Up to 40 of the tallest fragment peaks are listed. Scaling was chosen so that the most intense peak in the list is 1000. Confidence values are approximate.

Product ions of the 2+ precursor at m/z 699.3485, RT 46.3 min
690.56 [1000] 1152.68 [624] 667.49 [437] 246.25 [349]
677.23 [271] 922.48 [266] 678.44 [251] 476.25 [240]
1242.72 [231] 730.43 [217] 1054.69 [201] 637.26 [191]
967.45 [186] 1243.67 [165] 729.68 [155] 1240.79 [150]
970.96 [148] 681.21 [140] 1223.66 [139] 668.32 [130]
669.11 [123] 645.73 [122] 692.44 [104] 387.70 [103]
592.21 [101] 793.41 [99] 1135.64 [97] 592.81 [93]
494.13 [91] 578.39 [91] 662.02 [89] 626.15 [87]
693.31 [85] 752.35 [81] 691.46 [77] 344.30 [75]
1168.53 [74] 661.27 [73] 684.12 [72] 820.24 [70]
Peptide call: (tmt)-NSFNTETEAR
Estimated probability: 0.99
Could also be: none
Matched intensity: 49% | Bonds covered: 8 of 9 | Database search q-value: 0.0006 | From protein: UTP--glucose-1-phosphate uridylyltransferase (PAPYR_4416, A0ABQ8UMH6) | Protein's organism: Paratrimastix pyriformis | Neutral mass: 1396.682 Da | Peptide ends: one end was not made by the enzyme | Order not fixed by the main ion series: T7-E8
Fragment matches: 246.25 [y_2], 476.25 [y_4], 820.24 [y_7], 967.45 [y_8], 1054.69 [y_9], 344.30 [b_1], 578.39 [b_3], 692.44 [b_4], 793.41 [b_5], 922.48 [b_6], 1152.68 [b_8], 1223.66 [b_9], 1135.64 [b_8-NH3], 690.56 [precursor-H2O++]

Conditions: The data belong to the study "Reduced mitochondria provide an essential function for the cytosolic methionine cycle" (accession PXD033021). Derived from Paratrimastix pyriformis. Sample details: material: cells; tmt channels: differential centrifugation subcellular fractions (LOPIT). Protease for the digest: trypsin. Which instrument and fragmentation? Orbitrap Fusion and CID. Fragment masses are of low resolution, good to about 0.5 m/z.